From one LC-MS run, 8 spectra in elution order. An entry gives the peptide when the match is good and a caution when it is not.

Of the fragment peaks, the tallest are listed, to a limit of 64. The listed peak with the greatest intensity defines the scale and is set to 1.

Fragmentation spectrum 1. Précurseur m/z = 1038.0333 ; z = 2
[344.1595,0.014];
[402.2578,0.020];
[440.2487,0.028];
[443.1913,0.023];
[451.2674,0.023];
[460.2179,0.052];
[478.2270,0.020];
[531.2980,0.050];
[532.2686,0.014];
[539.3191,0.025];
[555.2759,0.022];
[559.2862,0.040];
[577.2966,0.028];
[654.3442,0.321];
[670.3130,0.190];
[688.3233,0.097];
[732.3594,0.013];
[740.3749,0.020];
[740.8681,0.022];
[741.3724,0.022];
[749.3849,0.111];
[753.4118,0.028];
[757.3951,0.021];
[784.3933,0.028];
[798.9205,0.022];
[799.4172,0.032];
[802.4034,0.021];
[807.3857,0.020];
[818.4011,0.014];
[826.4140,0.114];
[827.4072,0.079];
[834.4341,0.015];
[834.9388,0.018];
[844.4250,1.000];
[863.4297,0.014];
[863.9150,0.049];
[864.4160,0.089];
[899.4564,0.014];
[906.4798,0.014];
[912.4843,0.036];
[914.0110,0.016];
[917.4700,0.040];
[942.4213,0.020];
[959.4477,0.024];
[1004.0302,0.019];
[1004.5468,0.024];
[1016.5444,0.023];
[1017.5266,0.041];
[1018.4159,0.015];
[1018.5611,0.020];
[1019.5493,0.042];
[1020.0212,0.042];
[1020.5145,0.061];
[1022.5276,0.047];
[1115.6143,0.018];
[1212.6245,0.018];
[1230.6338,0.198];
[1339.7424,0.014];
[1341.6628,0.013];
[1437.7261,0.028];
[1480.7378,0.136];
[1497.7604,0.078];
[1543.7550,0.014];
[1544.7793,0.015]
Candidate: SYGVAVPSGVVVDSPEEARR via the M+1 peak (99%)
Calculated mass: 2073.0491 Da
Peaks accounted for: 402.2578: y3, 531.2980: y4, 757.3951: y6, 844.4250: y7, 959.4477: y8, 1497.7604: y14, 749.3849: y14++, 798.9205: y15++, 834.4341: y16++, 912.4843: y18++, 478.2270: b5, 577.2966: b6, 818.4011: b9, 917.4700: b10, 1016.5444: b11, 1115.6143: b12, 1230.6338: b13, 1543.7550: b16, 740.3749: y6-NH3, 826.4140: y7-H2O, 827.4072: y7-NH3, 942.4213: y8-NH3, 1480.7378: y14-NH3, 740.8681: y14-NH3++, 460.2179: b5-H2O, 559.2862: b6-H2O, 899.4564: b10-H2O, 1212.6245: b13-H2O, 440.2487: PSGVV internal, 539.3191: PSGVVV internal, 741.3724: y14-NH3++ 13C, 799.4172: y15++ 13C, 834.9388: y16++ 13C

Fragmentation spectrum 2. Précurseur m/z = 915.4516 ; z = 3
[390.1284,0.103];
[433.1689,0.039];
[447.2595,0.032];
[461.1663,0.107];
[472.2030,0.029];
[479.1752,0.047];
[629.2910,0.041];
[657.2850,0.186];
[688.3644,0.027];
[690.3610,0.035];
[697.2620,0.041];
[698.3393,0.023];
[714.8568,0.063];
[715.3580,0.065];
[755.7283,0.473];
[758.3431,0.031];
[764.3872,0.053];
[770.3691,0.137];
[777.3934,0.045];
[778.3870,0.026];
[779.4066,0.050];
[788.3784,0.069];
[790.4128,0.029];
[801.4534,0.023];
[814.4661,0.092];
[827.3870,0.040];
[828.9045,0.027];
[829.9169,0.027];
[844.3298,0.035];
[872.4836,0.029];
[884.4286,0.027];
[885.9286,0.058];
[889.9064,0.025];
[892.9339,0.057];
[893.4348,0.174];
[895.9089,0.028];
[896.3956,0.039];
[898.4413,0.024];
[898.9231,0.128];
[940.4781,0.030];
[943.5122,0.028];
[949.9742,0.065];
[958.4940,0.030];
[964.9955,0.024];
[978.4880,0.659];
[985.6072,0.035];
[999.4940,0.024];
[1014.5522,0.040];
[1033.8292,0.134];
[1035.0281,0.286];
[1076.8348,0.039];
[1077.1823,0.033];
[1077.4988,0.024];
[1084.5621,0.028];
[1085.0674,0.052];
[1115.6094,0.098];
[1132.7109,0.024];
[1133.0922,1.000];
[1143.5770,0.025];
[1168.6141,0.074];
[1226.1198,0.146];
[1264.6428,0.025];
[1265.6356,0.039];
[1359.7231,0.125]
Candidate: EYDAPVIGIQ(+0.98)EVPEEEVSHYGIIR via the M+1 peak (90%)
Calculated mass: 2742.3388 Da
Peaks accounted for: 714.8568: y12++, 764.3872: y13++, 828.9045: y14++, 893.4348: y15++, 949.9742: y16++, 978.4880: y17++, 1035.0281: y18++, 1084.5621: y19++, 1133.0922: y20++, 1168.6141: y21++, 779.4066: y21+++, 1226.1198: y22++, 479.1752: b4, 788.3784: b7, 958.4940: b9, 884.4286: y15-H2O++, 390.1284: b3-H2O, 461.1663: b4-H2O, 657.2850: b6-H2O, 770.3691: b7-H2O, 827.3870: b8-H2O, 940.4781: b9-H2O, 447.2595: YGII internal, 715.3580: y12++ 13C, 1085.0674: y19++ 13C

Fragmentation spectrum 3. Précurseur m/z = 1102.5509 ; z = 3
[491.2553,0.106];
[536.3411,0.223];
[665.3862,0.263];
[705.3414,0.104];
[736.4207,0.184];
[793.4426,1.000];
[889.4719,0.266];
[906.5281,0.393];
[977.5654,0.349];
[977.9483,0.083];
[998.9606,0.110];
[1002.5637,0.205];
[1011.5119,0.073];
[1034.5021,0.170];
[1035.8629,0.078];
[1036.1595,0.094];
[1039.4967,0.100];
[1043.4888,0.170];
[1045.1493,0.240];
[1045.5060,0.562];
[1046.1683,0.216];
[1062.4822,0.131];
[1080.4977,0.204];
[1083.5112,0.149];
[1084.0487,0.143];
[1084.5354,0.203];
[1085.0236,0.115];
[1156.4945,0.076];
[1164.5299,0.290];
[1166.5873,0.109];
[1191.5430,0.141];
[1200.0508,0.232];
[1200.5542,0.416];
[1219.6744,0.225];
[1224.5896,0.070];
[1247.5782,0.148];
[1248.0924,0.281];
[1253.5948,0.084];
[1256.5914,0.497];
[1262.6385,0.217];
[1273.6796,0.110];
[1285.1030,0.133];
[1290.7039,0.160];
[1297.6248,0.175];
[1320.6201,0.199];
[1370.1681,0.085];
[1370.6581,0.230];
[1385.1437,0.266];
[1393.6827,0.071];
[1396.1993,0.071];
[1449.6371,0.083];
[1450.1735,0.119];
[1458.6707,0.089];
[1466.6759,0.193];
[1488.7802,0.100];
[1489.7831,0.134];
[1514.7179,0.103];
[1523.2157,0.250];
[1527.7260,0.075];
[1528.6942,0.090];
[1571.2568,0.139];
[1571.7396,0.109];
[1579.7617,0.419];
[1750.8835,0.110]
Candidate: LIN(+0.98)LASAEGHPAQVMDMSFANQALGAEYIIK via the M+2 peak (65%); alternatively LINLASAEGHPAQ(+0.98)VMDMSFANQALGAEYIIK via the M+2 peak (20%); alternatively LINLASAEGHPAQVMDMSFANQALGAEYIIK via the M+3 peak (5%)
Either deamidation, or the instrument picked a heavier isotope.
Peaks accounted for under the best match: 536.3411: y4, 665.3862: y5, 736.4207: y6, 793.4426: y7, 906.5281: y8, 977.5654: y9, 1219.6744: y11, 1290.7039: y12, 1273.6796: y12-NH3, 998.9606: b19-NH3++, 1247.5782: b24-NH3++

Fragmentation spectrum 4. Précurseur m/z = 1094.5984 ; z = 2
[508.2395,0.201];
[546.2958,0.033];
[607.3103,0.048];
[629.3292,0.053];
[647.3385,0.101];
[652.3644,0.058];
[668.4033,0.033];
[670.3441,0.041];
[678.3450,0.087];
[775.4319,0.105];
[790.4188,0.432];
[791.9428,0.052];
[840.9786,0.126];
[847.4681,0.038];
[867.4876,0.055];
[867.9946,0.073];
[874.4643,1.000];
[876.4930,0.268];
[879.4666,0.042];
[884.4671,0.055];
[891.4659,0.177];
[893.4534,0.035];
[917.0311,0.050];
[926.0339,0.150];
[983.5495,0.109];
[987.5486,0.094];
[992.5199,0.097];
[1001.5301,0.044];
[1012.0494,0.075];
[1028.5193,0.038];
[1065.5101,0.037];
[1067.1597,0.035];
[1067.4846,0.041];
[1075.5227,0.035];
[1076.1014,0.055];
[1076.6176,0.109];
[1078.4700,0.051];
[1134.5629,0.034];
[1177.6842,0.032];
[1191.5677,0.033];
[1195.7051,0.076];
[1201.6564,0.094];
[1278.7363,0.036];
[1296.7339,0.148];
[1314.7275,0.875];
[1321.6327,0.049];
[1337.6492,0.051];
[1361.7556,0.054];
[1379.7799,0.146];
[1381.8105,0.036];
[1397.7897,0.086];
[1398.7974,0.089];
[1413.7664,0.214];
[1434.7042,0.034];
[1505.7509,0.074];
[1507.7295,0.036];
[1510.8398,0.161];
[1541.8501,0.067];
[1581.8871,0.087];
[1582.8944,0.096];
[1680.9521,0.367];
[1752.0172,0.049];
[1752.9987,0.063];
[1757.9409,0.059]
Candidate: LVIVGTVALDDVTTPFGTVNR via the M+1 peak (80%); alternatively other (20%)
Peaks accounted for: 546.2958: y5, 790.4188: y7, 891.4659: y8, 992.5199: y9, 1321.6327: y12, 1434.7042: y13, 1505.7509: y14, 1195.7051: b12, 1296.7339: b13, 1397.7897: b14, 1177.6842: b12-H2O, 1278.7363: b13-H2O, 1379.7799: b14-H2O, 1398.7974: b14 13C

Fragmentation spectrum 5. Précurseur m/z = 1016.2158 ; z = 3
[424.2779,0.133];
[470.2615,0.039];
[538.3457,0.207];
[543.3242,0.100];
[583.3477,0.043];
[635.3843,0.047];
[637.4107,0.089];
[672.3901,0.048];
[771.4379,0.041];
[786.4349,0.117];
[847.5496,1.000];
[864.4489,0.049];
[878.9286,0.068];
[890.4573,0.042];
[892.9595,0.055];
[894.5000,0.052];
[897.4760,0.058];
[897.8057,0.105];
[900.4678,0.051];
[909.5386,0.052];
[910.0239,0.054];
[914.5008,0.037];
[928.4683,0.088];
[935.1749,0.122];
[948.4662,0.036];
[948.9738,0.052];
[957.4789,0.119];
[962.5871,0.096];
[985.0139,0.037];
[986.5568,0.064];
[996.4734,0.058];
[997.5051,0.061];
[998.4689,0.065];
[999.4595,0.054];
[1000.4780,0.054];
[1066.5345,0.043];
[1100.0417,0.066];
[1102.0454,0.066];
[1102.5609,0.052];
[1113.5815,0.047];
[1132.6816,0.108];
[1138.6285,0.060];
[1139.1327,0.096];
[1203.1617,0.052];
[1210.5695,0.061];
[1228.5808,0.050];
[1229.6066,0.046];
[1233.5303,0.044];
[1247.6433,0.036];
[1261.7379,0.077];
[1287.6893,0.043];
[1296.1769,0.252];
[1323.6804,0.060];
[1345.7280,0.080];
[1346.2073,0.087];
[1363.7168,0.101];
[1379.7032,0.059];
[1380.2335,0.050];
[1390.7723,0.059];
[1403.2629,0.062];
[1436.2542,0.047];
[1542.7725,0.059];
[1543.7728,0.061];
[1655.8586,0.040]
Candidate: LELVGEETELDKSVIEEIGDPLVHIIR via the M+1 peak (99%)
Calculated mass: 3044.6281 Da
Peaks accounted for: 538.3457: y4, 637.4107: y5, 847.5496: y7, 424.2779: y7++, 962.5871: y8, 1132.6816: y10, 1261.7379: y11, 1390.7723: y12, 909.5386: y16++, 1138.6285: y20++, 1203.1617: y21++, 1296.1769: y23++, 1345.7280: y24++, 897.4760: y24+++, 935.1749: y25+++, 1000.4780: b9, 1113.5815: b10, 1228.5808: b11, 1542.7725: b14, 1655.8586: b15, 892.9595: b16++, 957.4789: b17++, 1100.0417: b20++, 1379.7032: b25++, 1436.2542: b26++, 1287.6893: y23-NH3++, 1210.5695: b11-H2O, 948.4662: b17-H2O++, 948.9738: b17-NH3++, 897.8057: y24+++ 13C, 1139.1327: y20++ 13C, 1543.7728: b14 13C

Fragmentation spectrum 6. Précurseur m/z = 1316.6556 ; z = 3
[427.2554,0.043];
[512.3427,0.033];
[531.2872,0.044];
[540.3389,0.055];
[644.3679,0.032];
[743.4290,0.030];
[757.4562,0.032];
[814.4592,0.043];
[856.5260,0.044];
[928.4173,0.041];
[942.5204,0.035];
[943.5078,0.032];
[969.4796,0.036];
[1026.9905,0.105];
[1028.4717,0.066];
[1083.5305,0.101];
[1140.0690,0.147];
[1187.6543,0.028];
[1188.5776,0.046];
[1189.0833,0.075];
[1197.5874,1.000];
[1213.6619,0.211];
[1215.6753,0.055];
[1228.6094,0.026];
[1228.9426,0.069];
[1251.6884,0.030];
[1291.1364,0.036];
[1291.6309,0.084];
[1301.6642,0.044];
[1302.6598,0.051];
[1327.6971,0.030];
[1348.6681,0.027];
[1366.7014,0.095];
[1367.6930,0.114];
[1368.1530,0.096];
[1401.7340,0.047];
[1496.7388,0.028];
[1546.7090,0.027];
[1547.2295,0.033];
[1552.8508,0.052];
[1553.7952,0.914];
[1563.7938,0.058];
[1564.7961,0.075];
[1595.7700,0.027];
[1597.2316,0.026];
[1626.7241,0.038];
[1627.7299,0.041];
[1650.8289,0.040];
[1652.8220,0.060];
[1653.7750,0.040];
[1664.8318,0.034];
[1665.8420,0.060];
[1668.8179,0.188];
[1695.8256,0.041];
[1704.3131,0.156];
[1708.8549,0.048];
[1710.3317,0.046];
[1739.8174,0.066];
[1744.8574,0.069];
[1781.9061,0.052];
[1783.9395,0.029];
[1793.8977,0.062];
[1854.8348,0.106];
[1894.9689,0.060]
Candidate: LLEAIPEKEVEDFHSAEDLLDPQNPMEVLLAVGQ(+0.98)R via the M+2 peak (80%); alternatively other (20%)
Peaks accounted for: 531.2872: y5, 644.3679: y6, 757.4562: y7, 856.5260: y8, 1213.6619: y11, 1327.6971: y12, 427.2554: b4, 540.3389: b5, 1251.6884: b11, 1366.7014: b12, 1650.8289: b14, 969.4796: b17++, 1026.9905: b18++, 1083.5305: b19++, 1140.0690: b20++, 1197.5874: b21++, 1496.7388: b13-NH3, 1188.5776: b21-H2O++, 1189.0833: b21-NH3++, 512.3427: a5, 1367.6930: b12 13C

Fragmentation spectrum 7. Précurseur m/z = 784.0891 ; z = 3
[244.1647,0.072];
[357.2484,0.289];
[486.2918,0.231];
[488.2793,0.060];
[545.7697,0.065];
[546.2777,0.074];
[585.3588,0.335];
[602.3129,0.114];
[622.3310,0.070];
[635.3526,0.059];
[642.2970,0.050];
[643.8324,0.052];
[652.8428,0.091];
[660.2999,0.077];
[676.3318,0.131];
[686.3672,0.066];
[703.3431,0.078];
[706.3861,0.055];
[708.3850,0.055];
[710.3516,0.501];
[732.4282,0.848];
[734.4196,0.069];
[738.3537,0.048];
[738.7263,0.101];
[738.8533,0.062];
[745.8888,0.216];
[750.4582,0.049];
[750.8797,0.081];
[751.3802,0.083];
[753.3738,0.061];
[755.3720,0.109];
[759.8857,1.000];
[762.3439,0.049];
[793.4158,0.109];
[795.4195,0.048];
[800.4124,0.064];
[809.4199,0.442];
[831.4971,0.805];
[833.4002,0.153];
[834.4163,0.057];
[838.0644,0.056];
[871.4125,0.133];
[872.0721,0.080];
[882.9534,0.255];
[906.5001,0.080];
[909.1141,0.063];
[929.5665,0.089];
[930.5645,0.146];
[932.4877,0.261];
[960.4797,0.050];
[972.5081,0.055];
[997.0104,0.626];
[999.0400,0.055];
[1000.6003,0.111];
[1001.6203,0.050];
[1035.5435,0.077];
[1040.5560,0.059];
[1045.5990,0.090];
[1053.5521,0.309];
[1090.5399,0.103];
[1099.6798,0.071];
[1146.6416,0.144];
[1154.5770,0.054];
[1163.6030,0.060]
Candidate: VGITDFAQ(+0.98)KEITDVVFVELPK via the M+1 peak (90%)
Calculated mass: 2348.2515 Da
Peaks accounted for: 244.1647: y2, 357.2484: y3, 486.2918: y4, 585.3588: y5, 732.4282: y6, 831.4971: y7, 930.5645: y8, 1045.5990: y9, 1146.6416: y10, 833.4002: b8, 1090.5399: b10, 545.7697: b10++, 602.3129: b11++, 652.8428: b12++, 710.3516: b13++, 759.8857: b14++, 809.4199: b15++, 882.9534: b16++, 932.4877: b17++, 997.0104: b18++, 1053.5521: b19++, 686.3672: y12-NH3++, 643.8324: b12-H2O++, 750.8797: b14-H2O++, 751.3802: b14-NH3++, 800.4124: b15-H2O++

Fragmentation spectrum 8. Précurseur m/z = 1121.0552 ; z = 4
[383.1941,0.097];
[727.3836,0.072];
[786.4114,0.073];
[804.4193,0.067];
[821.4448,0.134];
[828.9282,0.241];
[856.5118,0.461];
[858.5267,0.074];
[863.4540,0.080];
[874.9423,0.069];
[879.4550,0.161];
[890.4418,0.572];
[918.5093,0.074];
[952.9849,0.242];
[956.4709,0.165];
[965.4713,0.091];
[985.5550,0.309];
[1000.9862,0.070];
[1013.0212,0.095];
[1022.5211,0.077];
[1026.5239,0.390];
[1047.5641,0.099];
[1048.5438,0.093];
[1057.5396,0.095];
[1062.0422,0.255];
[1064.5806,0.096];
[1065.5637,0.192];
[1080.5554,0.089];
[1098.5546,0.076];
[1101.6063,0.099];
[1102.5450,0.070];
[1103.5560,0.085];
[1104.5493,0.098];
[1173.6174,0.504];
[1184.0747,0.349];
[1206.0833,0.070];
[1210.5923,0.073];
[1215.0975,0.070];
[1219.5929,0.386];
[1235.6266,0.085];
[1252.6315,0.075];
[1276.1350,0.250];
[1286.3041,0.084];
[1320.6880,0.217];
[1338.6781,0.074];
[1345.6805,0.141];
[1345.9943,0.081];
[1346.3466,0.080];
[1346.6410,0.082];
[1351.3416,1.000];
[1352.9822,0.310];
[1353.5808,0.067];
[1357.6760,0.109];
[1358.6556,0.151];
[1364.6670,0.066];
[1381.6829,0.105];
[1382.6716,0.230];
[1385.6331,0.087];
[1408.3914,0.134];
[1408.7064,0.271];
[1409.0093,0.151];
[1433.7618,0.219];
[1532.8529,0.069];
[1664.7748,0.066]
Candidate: EEGIPVVEEALTRDDLYLADEAFFTGTAAELTPIREIDDR via the M+1 peak (90%)
Calculated mass: 4479.1969 Da
Peaks accounted for: 828.9282: y15++, 879.4550: y16++, 952.9849: y17++, 1026.5239: y18++, 1062.0422: y19++, 1184.0747: y21++, 1219.5929: y22++, 1276.1350: y23++, 1357.6760: y24++, 1351.3416: y36+++, 965.4713: b17++, 1057.5396: b19++, 1215.0975: b22++, 1210.5923: y22-H2O++, 874.9423: b16-H2O++, 956.4709: b17-H2O++, 1206.0833: b22-H2O++

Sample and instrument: The protease used was trypsin. Precursors were fragmented using CID; instrument: LTQ Orbitrap Velos.